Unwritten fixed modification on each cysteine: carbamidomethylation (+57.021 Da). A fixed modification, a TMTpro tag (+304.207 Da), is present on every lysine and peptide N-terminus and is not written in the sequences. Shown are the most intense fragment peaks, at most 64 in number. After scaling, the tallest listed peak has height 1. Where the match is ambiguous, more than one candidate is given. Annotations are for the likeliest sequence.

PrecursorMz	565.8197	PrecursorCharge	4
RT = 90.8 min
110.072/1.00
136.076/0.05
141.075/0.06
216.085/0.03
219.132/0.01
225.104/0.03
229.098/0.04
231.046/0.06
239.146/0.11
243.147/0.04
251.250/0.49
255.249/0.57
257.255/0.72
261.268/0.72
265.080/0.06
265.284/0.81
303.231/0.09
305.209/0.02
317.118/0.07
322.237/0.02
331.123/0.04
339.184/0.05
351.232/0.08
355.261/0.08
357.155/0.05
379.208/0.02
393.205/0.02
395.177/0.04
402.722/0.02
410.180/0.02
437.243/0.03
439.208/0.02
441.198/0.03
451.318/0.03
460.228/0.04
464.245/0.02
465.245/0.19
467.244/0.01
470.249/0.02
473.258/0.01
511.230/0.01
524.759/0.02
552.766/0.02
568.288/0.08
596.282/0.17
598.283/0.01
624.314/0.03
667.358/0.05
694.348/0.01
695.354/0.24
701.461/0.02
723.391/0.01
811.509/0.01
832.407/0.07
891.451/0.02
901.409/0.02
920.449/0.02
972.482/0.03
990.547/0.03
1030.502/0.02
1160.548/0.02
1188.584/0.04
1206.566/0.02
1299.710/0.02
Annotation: 451.318: y1 +K, 701.461: y3 +HL, 351.232: y3^2, 465.245: b1 +C, 596.282: b2 +M, 695.354: b3 +V, 832.407: b4 +H, 460.228: b5^2 +S, 552.766: b8^2 +AGG, 811.509: y4-H2O, 972.482: b6-H2O, 437.243: a1, 568.288: a2, 667.358: a3, 379.208: internal-IQH, 110.072: imm. H
Candidates:
  CMVHSAGGTLIQHLK (0.99)
Calculated mass: 2259.2477 Da | Mass error: +0.9 ppm | Share of listed intensity explained: 30% | Bond coverage: 8 of 14 | Measured neutral mass: 2259.250 Da

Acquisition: Taxon: Cricetulus griseus. Recorded for this sample: run type: fraction series; strain: CHO-K1 GS; material: cells; extract: tryptic peptides, high pH reversed-phase fraction; fraction: fraction 4. Peptides were produced with trypsin as the protease. Instrument used: timsTOF Pro.